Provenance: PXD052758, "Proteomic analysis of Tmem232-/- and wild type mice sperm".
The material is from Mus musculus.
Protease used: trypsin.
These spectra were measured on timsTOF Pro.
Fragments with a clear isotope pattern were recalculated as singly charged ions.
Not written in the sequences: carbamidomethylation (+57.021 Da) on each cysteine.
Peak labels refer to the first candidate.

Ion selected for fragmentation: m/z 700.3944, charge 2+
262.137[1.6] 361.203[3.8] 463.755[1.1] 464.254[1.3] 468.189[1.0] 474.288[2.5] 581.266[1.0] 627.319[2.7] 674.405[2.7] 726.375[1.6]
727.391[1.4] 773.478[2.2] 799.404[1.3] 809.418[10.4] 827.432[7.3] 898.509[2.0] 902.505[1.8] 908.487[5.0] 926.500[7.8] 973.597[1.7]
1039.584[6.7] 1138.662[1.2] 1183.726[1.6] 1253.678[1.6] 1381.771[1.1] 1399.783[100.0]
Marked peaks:
262.137: y2
361.203: y3
474.288: y4
674.405: y6
773.478: y7
973.597: y9
1183.726: y11
627.319: b6
726.375: b7
827.432: b8
926.500: b9
1039.584: b10
1138.662: b11
1253.678: b12
809.418: b8-H2O
908.487: b9-H2O
898.509: a9
1399.783: p
Sequences that fit:
1) M(ox)S(-h2o)PLSIVTVLVDK - fairly confident, 90%
Mods: oxidation on M1 and dehydration on S2; Calculated mass: 1398.7792 Da; Mass error: -3.6 ppm; Explained intensity: 94%; Protein: Acyl-coenzyme A thioesterase 9, mitochondrial (Acot9, Q9R0X4); Protein positions: 138-150; Taxon: Mus musculus; Neutral mass: 1398.774 Da